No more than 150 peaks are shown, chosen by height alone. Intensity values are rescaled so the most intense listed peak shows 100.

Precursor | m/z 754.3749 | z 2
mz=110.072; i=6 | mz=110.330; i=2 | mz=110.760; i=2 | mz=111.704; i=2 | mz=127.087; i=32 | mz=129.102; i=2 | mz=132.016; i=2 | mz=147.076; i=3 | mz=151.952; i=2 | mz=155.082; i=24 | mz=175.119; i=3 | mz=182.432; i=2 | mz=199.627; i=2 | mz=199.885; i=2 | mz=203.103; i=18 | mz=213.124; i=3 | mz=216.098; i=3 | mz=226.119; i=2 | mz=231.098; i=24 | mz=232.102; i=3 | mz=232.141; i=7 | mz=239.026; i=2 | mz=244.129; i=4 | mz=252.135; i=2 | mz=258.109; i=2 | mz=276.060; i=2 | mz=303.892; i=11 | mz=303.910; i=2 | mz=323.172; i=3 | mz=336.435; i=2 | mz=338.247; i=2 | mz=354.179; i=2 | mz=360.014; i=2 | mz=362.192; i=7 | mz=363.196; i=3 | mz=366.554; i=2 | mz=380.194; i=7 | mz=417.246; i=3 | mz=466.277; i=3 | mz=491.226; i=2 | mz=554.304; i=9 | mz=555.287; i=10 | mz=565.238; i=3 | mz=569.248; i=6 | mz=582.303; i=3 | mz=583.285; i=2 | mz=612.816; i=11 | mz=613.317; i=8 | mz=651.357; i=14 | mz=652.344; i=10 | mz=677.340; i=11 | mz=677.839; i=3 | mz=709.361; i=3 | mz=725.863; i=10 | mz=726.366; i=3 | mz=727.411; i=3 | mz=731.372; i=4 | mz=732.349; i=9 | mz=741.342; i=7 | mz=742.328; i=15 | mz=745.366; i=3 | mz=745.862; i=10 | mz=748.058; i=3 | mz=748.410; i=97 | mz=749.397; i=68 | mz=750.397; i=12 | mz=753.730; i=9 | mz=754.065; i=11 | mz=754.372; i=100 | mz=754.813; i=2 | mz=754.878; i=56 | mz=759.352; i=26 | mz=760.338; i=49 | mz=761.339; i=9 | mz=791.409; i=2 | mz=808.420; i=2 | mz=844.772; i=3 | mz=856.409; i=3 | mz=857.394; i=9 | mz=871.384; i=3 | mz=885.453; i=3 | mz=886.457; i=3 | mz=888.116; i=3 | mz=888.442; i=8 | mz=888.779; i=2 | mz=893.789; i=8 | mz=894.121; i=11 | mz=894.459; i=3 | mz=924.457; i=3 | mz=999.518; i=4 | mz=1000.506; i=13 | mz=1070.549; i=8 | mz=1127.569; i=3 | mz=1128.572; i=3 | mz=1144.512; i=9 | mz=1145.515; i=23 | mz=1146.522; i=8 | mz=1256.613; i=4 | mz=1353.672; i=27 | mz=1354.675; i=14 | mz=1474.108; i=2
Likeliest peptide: GPPQQGGHPPPPQ[Deamidated]GR
Conf.: 98%
Next best: none
PTMs: deamidation on Q13 | Formula: C65H98N22O20 | Monoisotopic mass: 1506.7328 Da | Error: +1.6 ppm | Observed mass: 1506.735 Da | Residues whose order the peaks leave open: P11-Q13
Ion assignments: 175.119 (y1), 232.141 (y2), 555.287 (y5), 652.344 (y6), 749.397 (y7), 886.457 (y8), 1000.506 (y10), 1128.572 (y11), 1256.613 (y12), 1353.672 (y13), 677.340 (y13^2), 725.863 (y14^2), 155.082 (b2), 252.135 (b3), 380.194 (b4), 759.352 (b8), 856.409 (b9), 491.226 (b5-NH3), 741.342 (b8-H2O), 742.328 (b8-NH3), 127.087 (a2), 745.366 (precursor-H2O^2), 745.862 (precursor-NH3^2), 754.372 (precursor^2), 226.119 (internal PQ), 323.172 (internal PPQ), 354.179 (internal PQQ), 110.072 (imm(H)), 677.839 (y13^2 M+1), 726.366 (y14^2 M+1), 750.397 (y7 M+1), 754.878 (precursor^2 M+1), 1354.675 (y13 M+1)

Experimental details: Taxonomy: Homo sapiens. Fragmentation technique: HCD.